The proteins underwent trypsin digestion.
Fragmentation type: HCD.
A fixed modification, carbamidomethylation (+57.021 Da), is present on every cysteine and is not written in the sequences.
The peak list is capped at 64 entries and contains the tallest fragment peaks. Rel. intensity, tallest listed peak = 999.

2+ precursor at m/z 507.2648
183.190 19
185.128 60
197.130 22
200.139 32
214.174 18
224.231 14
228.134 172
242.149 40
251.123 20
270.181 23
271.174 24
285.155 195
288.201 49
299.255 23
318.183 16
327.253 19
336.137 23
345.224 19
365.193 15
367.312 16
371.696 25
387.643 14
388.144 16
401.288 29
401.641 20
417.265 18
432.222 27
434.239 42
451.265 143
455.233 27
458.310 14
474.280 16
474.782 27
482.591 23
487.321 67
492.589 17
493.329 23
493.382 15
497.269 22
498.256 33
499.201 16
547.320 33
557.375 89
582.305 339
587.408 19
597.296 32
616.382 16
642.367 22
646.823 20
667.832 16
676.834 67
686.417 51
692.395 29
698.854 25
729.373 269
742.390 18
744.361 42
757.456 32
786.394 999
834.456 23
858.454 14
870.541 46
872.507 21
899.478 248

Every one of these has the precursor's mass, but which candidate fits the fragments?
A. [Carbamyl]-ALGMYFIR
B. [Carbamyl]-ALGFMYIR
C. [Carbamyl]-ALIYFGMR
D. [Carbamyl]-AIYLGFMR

Candidate B. b and y ions with a match: 7 for A, 10 for B, 3 for C and 3 for D.

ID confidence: firm, 99%
Marked peaks: a2 at 200.139, b2 at 228.134, y2-NH3 at 271.174, b3 at 285.155, y2 at 288.201, int LGF at 318.183, int GFM at 336.137, y5 2+ at 365.193, b4 at 432.222, y3-NH3 at 434.239, y3 at 451.265, parent-H2O 2+ at 498.256, int GFMY at 499.201, y4 at 582.305, y5 at 729.373, y6 at 786.394, y7 at 899.478